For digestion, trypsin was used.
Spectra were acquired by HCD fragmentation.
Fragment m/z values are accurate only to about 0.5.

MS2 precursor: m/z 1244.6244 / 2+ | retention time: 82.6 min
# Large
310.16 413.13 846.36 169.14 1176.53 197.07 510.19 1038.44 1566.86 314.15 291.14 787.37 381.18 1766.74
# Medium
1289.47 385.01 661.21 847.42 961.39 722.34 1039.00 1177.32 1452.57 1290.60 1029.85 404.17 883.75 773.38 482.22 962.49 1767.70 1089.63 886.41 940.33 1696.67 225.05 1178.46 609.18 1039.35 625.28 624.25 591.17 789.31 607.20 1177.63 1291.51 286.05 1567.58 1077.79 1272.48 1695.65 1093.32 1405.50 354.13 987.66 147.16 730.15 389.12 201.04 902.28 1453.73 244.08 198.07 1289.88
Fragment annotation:
| m/z | ion |
|---|---|
| 147.16 | y1 +K |
| 291.14 | y3 +GS |
| 404.17 | y4 +L |
| 661.21 | y6 +EQ |
| 789.31 | y7 +K |
| 846.36 | y8 +G |
| 961.39 | y9 +D |
| 1089.63 | y10 +Q |
| 1176.53 | y11 +S |
| 1289.47 | y12 +L |
| 1452.57 | y13 +Y |
| 1566.86 | y14 +N |
| 1695.65 | y15 +E |
| 1766.74 | y16 +A |
| 883.75 | y16++ |
| 940.33 | y17++ +L |
| 1038.44 | y19++ +PV |
| 201.04 | b2 +C[Pyro-carbamidomethyl]G |
| 314.15 | b3 +L |
| 413.13 | b4 +V |
| 510.19 | b5 +P |
| 609.18 | b6 +V |
| 722.34 | b7 +L |
| 591.17 | b6-H2O |
| 286.05 | a3 |
| 482.22 | a5 |
| 847.42 | y8 isotope |
| 962.49 | y9 isotope |
| 1453.73 | y13 isotope |
| 1696.67 | y15 isotope |
| 1767.70 | y16 isotope |
Assignment: C[Pyro-carbamidomethyl]GLVPVLAENYLSQDGKEQLGSK (prob. 75%) / other (prob. 25%)
Measured neutral mass: 2487.234 Da